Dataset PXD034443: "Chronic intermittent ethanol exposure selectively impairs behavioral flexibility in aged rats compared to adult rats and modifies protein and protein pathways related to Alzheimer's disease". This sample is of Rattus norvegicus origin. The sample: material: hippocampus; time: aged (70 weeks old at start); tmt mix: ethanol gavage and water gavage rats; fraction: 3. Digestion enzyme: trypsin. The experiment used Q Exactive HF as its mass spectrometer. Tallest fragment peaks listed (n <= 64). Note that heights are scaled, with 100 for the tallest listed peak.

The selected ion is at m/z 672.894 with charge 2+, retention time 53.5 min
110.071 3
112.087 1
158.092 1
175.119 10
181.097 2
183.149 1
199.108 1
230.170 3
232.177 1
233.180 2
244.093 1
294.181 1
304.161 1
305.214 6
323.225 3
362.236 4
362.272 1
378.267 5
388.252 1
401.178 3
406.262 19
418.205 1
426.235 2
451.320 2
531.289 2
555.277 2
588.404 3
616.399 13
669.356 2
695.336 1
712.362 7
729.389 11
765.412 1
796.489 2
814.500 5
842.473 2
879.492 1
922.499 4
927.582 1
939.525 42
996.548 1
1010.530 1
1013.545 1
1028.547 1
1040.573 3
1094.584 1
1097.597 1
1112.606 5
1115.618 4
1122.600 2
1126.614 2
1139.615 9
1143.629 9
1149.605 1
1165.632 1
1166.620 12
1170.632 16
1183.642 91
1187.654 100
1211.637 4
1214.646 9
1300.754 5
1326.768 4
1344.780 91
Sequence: (tmtpro)-TPLPTLNER
ID confidence: very high
Other candidates: none in contention
Elemental formula: C53[13C]7H102N14[15N]2O18; Theoretical neutral mass: 1343.7734 Da; Intensity explained: 42%; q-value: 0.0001; Protein match: Serine/threonine-protein kinase MARK2 (Mark2, O08679); Position in protein: 6-14; Taxon: Rattus norvegicus
Fragment ions:
- y1, 175.119
- y2, 304.161
- y3, 418.205
- y4, 531.289
- y6, 729.389
- y7, 842.473
- y8, 939.525
- b1, 406.262
- b3, 616.399
- b5, 814.500
- b6, 927.582
- y1-NH3, 158.092
- y3-NH3, 401.178
- y6-NH3, 712.362
- y8-NH3, 922.499
- b5-H2O, 796.489
- a1, 378.267
- a3, 588.404
- precursor, 1344.780
- internal-PTLN, 426.235
- internal-PTLNE, 555.277
- immonium R-NH3, 112.087
- cleaved tag, 305.214